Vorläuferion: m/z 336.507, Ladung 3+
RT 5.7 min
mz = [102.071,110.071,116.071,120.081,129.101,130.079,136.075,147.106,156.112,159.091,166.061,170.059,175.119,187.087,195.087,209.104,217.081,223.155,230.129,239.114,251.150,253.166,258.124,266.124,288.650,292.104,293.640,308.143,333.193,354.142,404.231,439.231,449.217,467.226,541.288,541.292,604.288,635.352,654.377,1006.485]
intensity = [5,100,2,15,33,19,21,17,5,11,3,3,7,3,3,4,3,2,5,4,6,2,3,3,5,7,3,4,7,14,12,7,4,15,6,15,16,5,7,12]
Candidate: HTDLHAWK
Chance of being right: 99%
Mods: none
Intensity explained: 63%
Bonds covered: 5 of 7
Neutral mass: 1006.499 Da
Termini: one end was not made by the enzyme
Fragment matches: 110.07 -> immonium H, 129.10 -> y_1-H2O+, 604.29 -> b_5+, 467.23 -> b_4+, 354.14 -> b_3+, 404.23 -> y_3+, 159.09 -> immonium W, 654.38 -> y_5+, 439.23 -> a_4+, 333.19 -> y_2+, 251.15 -> internal LH, 541.29 -> y_4+, 230.13 -> internal AW-CO, 239.11 -> b_2+, 209.10 -> internal HA, 449.22 -> b_4-H2O+, 258.12 -> internal AW, 293.64 -> b_5-H2O++, 217.08 -> internal TD, 223.16 -> internal LH-CO

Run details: Enzyme used for proteolysis: trypsin.